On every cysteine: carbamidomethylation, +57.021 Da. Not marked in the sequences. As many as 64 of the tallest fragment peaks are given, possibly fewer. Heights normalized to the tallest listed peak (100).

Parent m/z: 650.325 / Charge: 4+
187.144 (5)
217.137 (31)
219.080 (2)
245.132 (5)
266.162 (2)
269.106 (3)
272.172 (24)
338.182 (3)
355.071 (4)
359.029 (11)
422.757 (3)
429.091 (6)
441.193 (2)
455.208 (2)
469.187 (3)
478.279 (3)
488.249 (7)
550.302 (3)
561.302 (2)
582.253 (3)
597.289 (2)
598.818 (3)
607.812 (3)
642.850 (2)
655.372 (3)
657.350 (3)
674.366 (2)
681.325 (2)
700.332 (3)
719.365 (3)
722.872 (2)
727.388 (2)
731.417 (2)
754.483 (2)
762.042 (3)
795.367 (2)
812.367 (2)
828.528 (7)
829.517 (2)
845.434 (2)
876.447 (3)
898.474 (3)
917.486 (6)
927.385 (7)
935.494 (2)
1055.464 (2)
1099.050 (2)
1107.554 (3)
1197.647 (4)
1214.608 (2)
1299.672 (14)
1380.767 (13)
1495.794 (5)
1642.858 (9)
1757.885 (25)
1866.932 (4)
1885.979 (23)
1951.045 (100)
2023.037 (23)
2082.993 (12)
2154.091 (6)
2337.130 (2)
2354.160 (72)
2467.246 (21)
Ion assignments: a2 217.137; b2 245.132; HK internal 266.162; MH internal 269.106; y2 272.172; AEMH internal 469.187; y4 488.249; y10²⁺ 598.818; y11²⁺ 655.372; y6 700.332; y12 1380.767; y13 1495.794; y14 1642.858; y15 1757.885; y16 1885.979; y17 2023.037; y18 2154.091; y20-NH3 2337.130; y20 2354.160; y21 2467.246
Putative IDs:
1. MIAEMHKDFDALNILRPDSEPR (almost certain)
Mods: none; Molecular formula: C112H180N32O35S2; Cleavages seen: 14 of 21; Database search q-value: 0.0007; Protein match: Cysteine--tRNA ligase (cysS, A0A7H8UJT9); Protein's organism: Enterobacter cloacae; Order taken from the database: A3-E4, N13-R16, P17-D18, S19-E20, P21-R22

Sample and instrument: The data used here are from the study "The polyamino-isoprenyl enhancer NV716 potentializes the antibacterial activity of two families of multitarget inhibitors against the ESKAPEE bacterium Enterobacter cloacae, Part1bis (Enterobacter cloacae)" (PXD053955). Derived from Enterobacter cloacae. Conditions of this sample: strain: ATCC 23355; material: cell lysate; extract: streptavidin enrichment of click-labelled proteins. The proteins underwent trypsin digestion. Instrument of acquisition: Q Exactive Plus. Peaks come from MaxQuant's processed lists, in which most multiply charged fragments are given as 1+.